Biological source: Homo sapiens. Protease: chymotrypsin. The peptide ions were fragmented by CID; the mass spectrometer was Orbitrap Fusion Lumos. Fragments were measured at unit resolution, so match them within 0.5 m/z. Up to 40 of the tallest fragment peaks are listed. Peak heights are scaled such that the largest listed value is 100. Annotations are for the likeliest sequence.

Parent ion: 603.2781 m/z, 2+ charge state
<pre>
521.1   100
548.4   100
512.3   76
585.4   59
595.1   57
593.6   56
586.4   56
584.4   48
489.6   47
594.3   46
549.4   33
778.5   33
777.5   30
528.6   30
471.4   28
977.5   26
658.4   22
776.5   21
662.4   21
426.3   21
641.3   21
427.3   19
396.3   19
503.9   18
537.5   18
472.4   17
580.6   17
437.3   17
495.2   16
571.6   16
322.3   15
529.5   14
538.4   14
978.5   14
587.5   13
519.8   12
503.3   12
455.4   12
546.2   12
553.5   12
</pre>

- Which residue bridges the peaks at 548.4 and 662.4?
  Observed difference: 114.0. Matching residue: asparagine (N). Residue mass: 114.0.

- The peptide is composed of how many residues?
  The peptide has 10 residues.

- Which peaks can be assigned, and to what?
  [(521.1, "b9++"), (548.4, "y4"), (489.6, "y8++"), (549.4, "y4 13C"), (977.5, "y8"), (658.4, "b6"), (776.5, "y6"), (662.4, "y5"), (641.3, "b6-NH3"), (322.3, "y2"), (978.5, "y8 13C")]

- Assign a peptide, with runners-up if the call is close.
  1. IDSNNNPERF, almost certain, 99%

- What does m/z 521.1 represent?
  mz=521.1; ion=b9++; description=the first 9 residues (IDSNNNPER), charge 2+